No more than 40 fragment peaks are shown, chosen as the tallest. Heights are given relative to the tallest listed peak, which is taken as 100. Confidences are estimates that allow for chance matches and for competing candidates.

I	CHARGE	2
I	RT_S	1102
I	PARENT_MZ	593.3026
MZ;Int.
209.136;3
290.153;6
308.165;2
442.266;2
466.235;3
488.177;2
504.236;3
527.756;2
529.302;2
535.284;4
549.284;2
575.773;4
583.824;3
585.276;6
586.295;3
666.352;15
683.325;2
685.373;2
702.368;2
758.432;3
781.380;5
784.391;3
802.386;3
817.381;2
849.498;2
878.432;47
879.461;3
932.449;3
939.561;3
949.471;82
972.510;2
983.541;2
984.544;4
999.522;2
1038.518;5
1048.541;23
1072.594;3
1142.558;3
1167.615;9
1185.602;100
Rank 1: HVAPDSIRGSF (confident)
Modified residues: none; Formula: C52H80N16O16; Theoretical neutral mass: 1184.5938 Da; Share of listed intensity explained: 75%; Bond coverage: 6 of 10; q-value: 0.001; Source protein: Nucleoside diphosphate kinase 6 (NME6, O75414); Protein's organism: Homo sapiens
Fragment matches:
| m/z | ion |
|---|---|
| 209.136 | a2 |
| 308.165 | b3 |
| 466.235 | y4 |
| 666.352 | y6 |
| 781.380 | y7 |
| 878.432 | y8 |
| 932.449 | y9-NH3 |
| 949.471 | y9 |
| 1048.541 | y10 |
| 1185.602 | precursor |

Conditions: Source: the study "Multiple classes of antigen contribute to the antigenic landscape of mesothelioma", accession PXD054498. Organism of origin: Homo sapiens. No protease step here; the peptides were measured undigested. The peptides were measured on Bruker Daltonics timsTOF series.